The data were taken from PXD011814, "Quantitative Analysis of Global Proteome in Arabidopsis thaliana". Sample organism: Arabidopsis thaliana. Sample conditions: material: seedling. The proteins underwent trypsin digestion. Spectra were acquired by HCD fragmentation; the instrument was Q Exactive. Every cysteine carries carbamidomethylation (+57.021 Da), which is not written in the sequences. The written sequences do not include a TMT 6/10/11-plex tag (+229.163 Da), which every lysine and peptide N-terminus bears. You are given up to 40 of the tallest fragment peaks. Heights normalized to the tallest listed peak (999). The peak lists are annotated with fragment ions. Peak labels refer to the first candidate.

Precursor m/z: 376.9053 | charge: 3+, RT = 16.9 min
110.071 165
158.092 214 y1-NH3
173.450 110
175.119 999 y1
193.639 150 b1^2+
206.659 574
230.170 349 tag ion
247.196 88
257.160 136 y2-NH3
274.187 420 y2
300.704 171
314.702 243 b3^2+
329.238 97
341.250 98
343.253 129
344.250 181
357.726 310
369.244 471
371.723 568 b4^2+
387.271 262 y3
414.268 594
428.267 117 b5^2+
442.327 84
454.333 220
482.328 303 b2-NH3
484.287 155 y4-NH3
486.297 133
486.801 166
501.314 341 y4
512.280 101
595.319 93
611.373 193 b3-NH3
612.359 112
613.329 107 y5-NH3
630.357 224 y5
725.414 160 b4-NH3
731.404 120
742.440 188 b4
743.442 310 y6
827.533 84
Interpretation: RLENIVR (55%); else RLENLVR (20%); else RIENLVR (20%)
Leucine and isoleucine cannot be told apart here.
Measured neutral mass: 1127.694 Da